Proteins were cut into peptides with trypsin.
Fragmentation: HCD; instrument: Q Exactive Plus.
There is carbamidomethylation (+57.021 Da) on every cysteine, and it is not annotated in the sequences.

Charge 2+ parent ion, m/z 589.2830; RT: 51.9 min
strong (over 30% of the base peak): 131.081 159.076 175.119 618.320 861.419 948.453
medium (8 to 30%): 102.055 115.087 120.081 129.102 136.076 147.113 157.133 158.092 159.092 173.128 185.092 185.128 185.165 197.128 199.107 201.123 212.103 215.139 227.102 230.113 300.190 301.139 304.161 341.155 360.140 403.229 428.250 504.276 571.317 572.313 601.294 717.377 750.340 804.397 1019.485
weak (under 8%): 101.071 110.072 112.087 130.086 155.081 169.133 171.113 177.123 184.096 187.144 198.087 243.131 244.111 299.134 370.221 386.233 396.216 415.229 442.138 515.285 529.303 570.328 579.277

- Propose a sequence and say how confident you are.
  SAASGWNTVER
Confidence: 0.99

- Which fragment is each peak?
  175.119 (y1), 304.161 (y2), 403.229 (y3), 504.276 (y4), 618.320 (y5), 804.397 (y6), 861.419 (y7), 948.453 (y8), 1019.485 (y9), 159.076 (b2), 230.113 (b3), 158.092 (y1-17), 601.294 (y5-17), 212.103 (b3-18), 299.134 (b4-18), 131.081 (a2), 173.128 (int. TV-28), 201.123 (int. TV), 102.055 (imm E), 112.087 (imm R-17), 159.092 (imm W)

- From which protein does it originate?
  Magnesium-chelatase subunit ChlI-1, chloroplastic (CHLI1, P16127), residues 241 to 251; number of other genes with the same peptide: 4.

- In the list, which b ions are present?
  b2 and b3.

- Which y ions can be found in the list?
  y1, y2, y3, y4, y5, y6, y7, y8 and y9.